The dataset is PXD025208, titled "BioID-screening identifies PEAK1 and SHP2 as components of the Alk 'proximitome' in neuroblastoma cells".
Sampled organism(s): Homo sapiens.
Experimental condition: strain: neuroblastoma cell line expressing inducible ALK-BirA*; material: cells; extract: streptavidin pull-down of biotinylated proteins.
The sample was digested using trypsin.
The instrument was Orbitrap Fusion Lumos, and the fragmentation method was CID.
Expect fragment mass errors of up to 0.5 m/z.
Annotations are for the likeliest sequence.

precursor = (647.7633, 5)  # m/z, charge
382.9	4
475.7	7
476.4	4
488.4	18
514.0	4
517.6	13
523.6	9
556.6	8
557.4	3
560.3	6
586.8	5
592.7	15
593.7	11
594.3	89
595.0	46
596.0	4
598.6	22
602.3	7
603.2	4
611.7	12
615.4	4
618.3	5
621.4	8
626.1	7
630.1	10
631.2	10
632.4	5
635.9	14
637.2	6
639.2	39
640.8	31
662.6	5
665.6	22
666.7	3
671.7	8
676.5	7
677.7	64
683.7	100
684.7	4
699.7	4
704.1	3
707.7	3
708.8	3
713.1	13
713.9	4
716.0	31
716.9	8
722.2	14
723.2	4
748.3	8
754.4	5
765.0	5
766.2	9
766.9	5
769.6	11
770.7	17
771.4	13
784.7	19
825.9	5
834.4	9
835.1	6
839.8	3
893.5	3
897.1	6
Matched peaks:
676.5	y3 +PQK[TMTpro]
716.0	y10++
784.7	y11++ +H
523.6	y11+++
897.1	y13++ +PQ
598.6	y13+++
683.7	y16+++ +PGT
488.4	b3++ +[TMTpro]-THK[TMTpro]
594.3	b5++ +PD
770.7	b9++
834.4	b10++ +Q
722.2	b8++ or y17+++
Best hit: [TMTpro]-THK[TMTpro]PDPGTPQHTSSRPPEPQK[TMTpro] - 0.95
Modified residues: a TMTpro tag on the N-terminus, a TMTpro tag on K3 and a TMTpro tag on K21
Theoretical neutral mass: 3233.7727 Da
Precursor mass error: +2.3 ppm
Matched intensity: 40%
Backbone bonds with an ion: 7 of 20
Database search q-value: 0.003
Source protein: Tight junction protein 2 (TJP2, Q9UDY2)
Protein positions: 1124-1144
Precursor neutral mass: 3233.780 Da